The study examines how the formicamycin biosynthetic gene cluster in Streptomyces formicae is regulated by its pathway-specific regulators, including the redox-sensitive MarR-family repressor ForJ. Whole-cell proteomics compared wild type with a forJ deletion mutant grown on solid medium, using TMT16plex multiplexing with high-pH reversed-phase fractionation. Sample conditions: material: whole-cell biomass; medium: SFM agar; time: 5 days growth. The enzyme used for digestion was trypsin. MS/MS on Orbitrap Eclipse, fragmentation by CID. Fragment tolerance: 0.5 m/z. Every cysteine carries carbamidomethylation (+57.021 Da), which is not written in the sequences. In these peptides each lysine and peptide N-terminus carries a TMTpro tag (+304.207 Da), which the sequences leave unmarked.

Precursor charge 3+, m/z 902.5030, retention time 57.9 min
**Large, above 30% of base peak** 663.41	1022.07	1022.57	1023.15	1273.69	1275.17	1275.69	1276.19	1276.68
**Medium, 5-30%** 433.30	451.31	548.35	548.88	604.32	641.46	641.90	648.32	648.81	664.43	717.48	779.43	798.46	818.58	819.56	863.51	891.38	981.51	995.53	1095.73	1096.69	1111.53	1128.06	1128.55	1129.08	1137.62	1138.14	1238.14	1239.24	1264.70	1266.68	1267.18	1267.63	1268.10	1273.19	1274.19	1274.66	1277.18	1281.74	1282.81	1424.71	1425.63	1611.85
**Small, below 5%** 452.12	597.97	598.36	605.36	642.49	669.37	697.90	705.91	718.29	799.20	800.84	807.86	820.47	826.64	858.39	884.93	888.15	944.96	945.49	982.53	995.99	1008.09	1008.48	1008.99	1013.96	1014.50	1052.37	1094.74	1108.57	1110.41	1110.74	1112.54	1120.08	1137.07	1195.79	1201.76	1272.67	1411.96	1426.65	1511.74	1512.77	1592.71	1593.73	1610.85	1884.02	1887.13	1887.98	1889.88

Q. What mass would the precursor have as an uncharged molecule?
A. From (m/z − 1.00728) × 3 we get 2704.487 Da.

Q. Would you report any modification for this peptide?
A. Modifications to report: none.

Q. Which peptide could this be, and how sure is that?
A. QGNITYENAESVKPDK (confidence 99%)

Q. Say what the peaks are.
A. y(1)+ (451.31), y(1)+ 13C (452.12), y(2)-H2O+ or y(4)++ (548.35), b(3)+ (604.32), b(3)+ 13C (605.36), y(6)++ (641.46), b(9)++ (648.81), y(3)+ (663.41), y(3)+ 13C (664.43), b(4)+ (717.48), b(4)+ 13C (718.29), y(9)++ (798.46), b(5)+ (818.58), b(6)+ (981.51), b(6)+ 13C (982.53), b(13)++ (1022.07), y(4)+ (1095.73), y(14)++ (1108.57), b(7)+ (1110.74), b(15)++ (1128.06), y(15)++ (1137.07), y(6)+ (1281.74), y(6)+ 13C (1282.81), b(10)+ (1424.71), b(10)+ 13C (1425.63), b(11)+ (1511.74), b(11)+ 13C (1512.77), b(12)+ (1610.85)